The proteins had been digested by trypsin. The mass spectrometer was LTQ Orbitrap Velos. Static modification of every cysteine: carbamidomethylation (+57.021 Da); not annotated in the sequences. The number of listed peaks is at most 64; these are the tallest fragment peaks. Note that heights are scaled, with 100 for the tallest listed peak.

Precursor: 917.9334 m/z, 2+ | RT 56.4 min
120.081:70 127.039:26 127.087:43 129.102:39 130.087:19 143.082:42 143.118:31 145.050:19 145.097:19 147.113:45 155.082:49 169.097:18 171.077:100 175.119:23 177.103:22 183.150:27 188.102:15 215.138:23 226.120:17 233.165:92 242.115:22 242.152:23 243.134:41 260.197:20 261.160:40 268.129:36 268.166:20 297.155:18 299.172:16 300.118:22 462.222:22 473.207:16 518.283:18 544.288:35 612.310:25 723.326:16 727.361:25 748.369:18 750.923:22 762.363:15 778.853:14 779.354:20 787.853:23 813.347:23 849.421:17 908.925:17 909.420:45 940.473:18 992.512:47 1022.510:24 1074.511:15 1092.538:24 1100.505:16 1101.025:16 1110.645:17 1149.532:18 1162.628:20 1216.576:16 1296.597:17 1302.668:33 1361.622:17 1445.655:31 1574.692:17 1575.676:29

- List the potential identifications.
  FIEGGDGHLFEDEEIK
Posterior probability: 0.99

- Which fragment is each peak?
  120.081 (imm. F); 129.102 (y1-H2O); 130.087 (y1-NH3); 147.113 (y1); 233.165 (a2); 260.197 (y2); 261.160 (b2); 518.283 (y4); 723.326 (y13++); 762.363 (y6); 778.853 (y14-H2O++); 779.354 (y14-H2O++ M+1); 787.853 (y14++); 813.347 (b8); 908.925 (p-H2O++); 909.420 (y7); 1022.510 (y8); 1216.576 (y10); 1445.655 (y13); 1574.692 (y14); 1575.676 (b14)